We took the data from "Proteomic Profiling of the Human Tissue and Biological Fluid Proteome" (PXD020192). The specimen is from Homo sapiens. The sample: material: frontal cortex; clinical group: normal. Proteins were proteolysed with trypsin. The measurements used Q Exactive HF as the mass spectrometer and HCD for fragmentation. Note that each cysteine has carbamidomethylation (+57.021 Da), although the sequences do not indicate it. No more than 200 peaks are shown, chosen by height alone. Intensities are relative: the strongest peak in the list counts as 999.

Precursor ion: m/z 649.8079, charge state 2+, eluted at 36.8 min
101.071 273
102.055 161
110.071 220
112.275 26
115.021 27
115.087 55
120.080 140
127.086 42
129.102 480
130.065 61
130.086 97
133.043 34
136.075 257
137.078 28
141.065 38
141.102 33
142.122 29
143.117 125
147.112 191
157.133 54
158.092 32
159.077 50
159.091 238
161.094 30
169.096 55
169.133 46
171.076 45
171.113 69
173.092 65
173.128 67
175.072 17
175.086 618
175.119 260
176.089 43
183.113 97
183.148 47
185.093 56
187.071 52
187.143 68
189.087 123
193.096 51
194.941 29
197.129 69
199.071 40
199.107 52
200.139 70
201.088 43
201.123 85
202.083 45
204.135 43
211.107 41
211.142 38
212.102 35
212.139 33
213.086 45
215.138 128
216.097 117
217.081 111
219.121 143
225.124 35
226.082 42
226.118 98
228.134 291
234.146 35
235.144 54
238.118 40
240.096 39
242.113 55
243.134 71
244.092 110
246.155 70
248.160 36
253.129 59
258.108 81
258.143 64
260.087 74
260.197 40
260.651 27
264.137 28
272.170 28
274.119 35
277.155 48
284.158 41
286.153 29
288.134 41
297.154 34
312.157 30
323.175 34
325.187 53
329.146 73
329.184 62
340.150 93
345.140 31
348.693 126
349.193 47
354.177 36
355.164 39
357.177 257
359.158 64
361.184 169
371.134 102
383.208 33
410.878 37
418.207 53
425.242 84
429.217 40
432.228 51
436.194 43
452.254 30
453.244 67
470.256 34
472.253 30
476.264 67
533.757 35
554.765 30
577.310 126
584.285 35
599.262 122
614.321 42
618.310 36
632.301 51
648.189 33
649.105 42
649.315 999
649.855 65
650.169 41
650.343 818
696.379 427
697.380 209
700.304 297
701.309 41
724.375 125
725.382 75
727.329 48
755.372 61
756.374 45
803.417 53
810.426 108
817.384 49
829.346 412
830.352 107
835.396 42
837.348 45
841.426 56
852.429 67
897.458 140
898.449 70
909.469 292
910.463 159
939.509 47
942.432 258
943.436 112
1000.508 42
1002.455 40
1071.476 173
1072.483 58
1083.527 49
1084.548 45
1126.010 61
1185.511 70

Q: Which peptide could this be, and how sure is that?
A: LNELETYCTR
Assignment confidence: firm, 99%

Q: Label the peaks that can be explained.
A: 175.12 (y1); 436.19 (y3); 599.26 (y4); 700.30 (y5); 829.35 (y6); 942.43 (y7); 1071.48 (y8); 1185.51 (y9); 228.13 (b2); 357.18 (b3); 470.26 (b4); 158.09 (y1-NH3); 211.11 (b2-NH3); 340.15 (b3-NH3); 452.25 (b4-H2O); 200.14 (a2); 329.18 (a3); 102.06 (imm(E)); 133.04 (imm(C(cam))); 136.08 (imm(Y)); 137.08 (imm(Y) isotope); 701.31 (y5 isotope); 830.35 (y6 isotope); 943.44 (y7 isotope); 1072.48 (y8 isotope)

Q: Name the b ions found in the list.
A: b2, b3 and b4.

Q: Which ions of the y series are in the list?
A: y1, y3, y4, y5, y6, y7, y8 and y9.